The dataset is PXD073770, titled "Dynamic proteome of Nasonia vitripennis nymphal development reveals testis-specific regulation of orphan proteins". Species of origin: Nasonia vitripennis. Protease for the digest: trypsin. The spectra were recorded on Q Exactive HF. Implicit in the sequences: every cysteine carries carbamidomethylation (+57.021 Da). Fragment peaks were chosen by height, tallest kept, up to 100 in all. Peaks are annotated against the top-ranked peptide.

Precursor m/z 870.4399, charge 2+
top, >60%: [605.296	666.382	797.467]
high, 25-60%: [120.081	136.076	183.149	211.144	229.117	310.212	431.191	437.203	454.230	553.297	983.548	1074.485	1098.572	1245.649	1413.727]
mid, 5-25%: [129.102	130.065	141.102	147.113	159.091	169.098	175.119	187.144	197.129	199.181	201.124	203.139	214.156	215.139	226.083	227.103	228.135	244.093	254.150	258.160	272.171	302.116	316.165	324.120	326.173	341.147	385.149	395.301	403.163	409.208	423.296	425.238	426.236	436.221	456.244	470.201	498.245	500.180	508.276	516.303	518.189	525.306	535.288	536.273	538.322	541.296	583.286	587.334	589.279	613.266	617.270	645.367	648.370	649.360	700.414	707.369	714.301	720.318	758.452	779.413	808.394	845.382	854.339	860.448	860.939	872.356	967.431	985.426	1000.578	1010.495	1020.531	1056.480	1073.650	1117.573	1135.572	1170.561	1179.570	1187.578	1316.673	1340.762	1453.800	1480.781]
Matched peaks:
mz,ion
203.139,y2 +LA
605.296,y6
720.318,y7 +D
1074.485,y10 +PAW
1187.578,y11 +L
244.093,b2 +QD
341.147,b3 +P
454.230,b4 +I
553.297,b5 +V
666.382,b6 +L
1135.572,b10
541.296,y6-CH4SO
1010.495,y10-CH4SO
1056.480,y10-H2O
226.083,b2-H2O
324.120,b3-NH3
436.221,b4-H2O
437.203,b4-NH3
535.288,b5-H2O
536.273,b5-NH3
648.370,b6-H2O
649.360,b6-NH3
1117.573,b10-H2O
426.236,a4
525.306,a5
302.116,PM(+15.99)G internal
310.212,PIV internal
326.173,DPI internal
403.163,PM(+15.99)GT internal
423.296,PIVL internal
425.238,DPIV internal
470.201,PAWD internal
159.091,Imm-W
Proposed peptides: {"QDPIVLPAWDPM(+15.99)GTLA": "98%"}
Monoisotopic mass: 1738.8600 Da; Precursor mass error: +3.0 ppm; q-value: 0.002; Termini: one end was not made by the enzyme; Residues the ladder does not order: Q1-D2, P7-W9, P11-T14, L15-A16